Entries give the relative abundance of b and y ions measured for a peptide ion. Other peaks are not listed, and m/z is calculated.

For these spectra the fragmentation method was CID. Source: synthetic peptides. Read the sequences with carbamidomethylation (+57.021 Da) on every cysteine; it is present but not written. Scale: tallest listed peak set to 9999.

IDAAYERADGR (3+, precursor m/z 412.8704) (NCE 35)
116.5738 1 <y2++>, 174.0873 1 <y3++>, 175.1190 39 <y1>,
209.6059 7 <y4++>, 229.1183 4091 <b2>, 232.1404 1301 <y2>,
287.6564 238 <y5++>, 300.1554 687 <b3>, 347.1674 43 <y3>,
352.1777 710 <y6++>, 371.1925 264 <b4>, 418.2045 38 <y4>,
445.7220 32 <b8++>, 469.2279 2152 <y8++>, 534.2559 85 <b5>,
562.2599 9999 <y10++>, 574.3056 26 <y5>, 663.2985 14 <b6>,
703.3482 1 <y6>, 819.3995 2 <b7>, 866.4115 1 <y7>

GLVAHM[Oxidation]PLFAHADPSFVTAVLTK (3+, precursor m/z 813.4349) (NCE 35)
248.1605 39 <y2>, 266.1787 69 <y5++>, 270.1812 317 <b3>,
313.1600 139 <b6++>, 341.2183 524 <b4>, 361.2445 559 <y3>,
366.2367 159 <y7++>, 418.2284 326 <b8++>, 460.3130 449 <y4>,
478.2773 952 <b5>, 483.2870 152 <y9++>, 527.2811 252 <b10++>,
531.3501 448 <y5>, 589.3268 333 <y11++>, 595.8106 2414 <b11++>,
624.8453 191 <y12++>, 625.3126 1703 <b6>, 631.3292 3340 <b12++>,
632.3978 1083 <y6>, 688.8427 9999 <b13++>, 693.3748 1609 <y13++>,
722.3654 729 <b7>, 728.8934 1255 <y14++>, 731.4662 1104 <y7>,
737.3690 923 <b14++>, 802.4276 1280 <y15++>, 835.4495 838 <b8>,
854.4193 1371 <b16++>, 858.9696 432 <y16++>, 878.5346 348 <y8>,
903.9534 987 <b17++>, 907.4960 2654 <y17++>, 954.4773 533 <b18++>,
965.5666 861 <y9>, 981.0137 4414 <y18++>, 982.5179 1949 <b9>,
989.9958 2595 <b19++>, 1039.5300 1556 <b20++>, 1049.5431 3762 <y19++>,
1053.5551 3354 <b10>, 1062.6194 9276 <y10>, 1085.0616 1874 <y20++>,
1134.5959 747 <y21++>, 1146.5959 847 <b22++>, 1177.6464 3623 <y11>,
1190.6139 94 <b11>, 1248.6835 2450 <y12>, 1261.6510 184 <b12>,
1376.6780 200 <b13>, 1385.7423 357 <y13>, 1456.7794 219 <y14>,
1603.8479 32 <y15>, 1716.9319 29 <y16>, 1813.9847 58 <y17>

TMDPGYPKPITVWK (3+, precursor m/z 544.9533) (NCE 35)
167.0997 5 <y2++>, 233.0954 552 <b2>, 267.1577 8 <y4++>,
333.1921 65 <y2>, 348.1224 406 <b3>, 372.2262 78 <y6++>,
432.2605 46 <y3>, 436.2737 27 <y7++>, 445.1751 23 <b4>,
445.7075 23 <b8++>, 484.8000 113 <y8++>, 494.2339 24 <b9++>,
502.1966 91 <b5>, 533.3082 200 <y4>, 550.7759 12 <b10++>,
566.3317 35 <y9++>, 594.8424 138 <y10++>, 601.2997 50 <b11++>,
643.3688 2656 <y11++>, 646.3923 63 <y5>, 665.2599 99 <b6>,
700.8823 9999 <y12++>, 743.4450 115 <y6>, 762.3127 16 <b7>,
766.4025 825 <y13++>, 871.5400 8 <y7>, 890.4077 10 <b8>,
968.5928 79 <y8>, 987.4604 2 <b9>, 1131.6561 3 <y9>,
1285.7303 2 <y11>